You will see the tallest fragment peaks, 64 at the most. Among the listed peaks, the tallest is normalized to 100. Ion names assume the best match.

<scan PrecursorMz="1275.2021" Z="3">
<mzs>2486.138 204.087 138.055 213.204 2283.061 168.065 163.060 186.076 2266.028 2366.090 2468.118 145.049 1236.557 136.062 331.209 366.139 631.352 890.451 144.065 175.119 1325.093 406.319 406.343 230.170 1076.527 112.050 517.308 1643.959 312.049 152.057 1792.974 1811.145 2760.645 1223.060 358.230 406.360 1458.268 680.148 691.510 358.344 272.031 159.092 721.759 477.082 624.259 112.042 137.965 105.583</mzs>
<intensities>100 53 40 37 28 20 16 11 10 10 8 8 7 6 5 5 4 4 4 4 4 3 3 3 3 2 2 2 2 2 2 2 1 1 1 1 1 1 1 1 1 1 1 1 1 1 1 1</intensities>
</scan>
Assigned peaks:
y1: 175.119
y3: 331.209
y5: 517.308
y6: 631.352
y8: 890.451
y9: 1076.527
y10: 1236.557
b1: 358.230
HexNAc fragment oxonium: 138.055
HexNAc fragment oxonium: 144.065
HexNAc-2H2O oxonium: 168.065
HexNAc-H2O oxonium: 186.076
HexNAc oxonium: 204.087
HexHexNAc oxonium: 366.139
Y0: 2283.061
Y1: 2486.138
imm W: 159.092
cleaved tag: 230.170
Peptide candidates: {"[TMT6plex]-QC[Carbamidomethyl]N[Glycan:HexNAc2Hex7]QTSVC[Carbamidomethyl]WC[Carbamidomethyl]VNSVGVR": "highly likely"}
PTMs: a TMT 6/10/11-plex tag on the N-terminus, carbamidomethylation on C2, an N-glycan of composition HexNAc2Hex7 on N3, carbamidomethylation on C8 and carbamidomethylation on C10 | Calculated monoisotopic mass: 3822.5842 Da | Error: +0.1 ppm | Share of listed intensity explained: 69% | Species: Homo sapiens | Neutral mass: 3822.584 Da | Order not shown by the fragments: C2-V7, C10-V11, S13-V14, G15-V16

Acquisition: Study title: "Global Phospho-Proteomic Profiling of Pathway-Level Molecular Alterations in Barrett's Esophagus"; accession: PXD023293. Origin (species): Homo sapiens. The sample: material: esophageal biopsy; multiplexed: Barrett's esophagus, paired adjacent normal and non-Barrett's control biopsies. Cleaved with trypsin. Acquired on Q Exactive HF-X. The peak lists were processed by MaxQuant, which moves fragments of known charge to their 1+ m/z.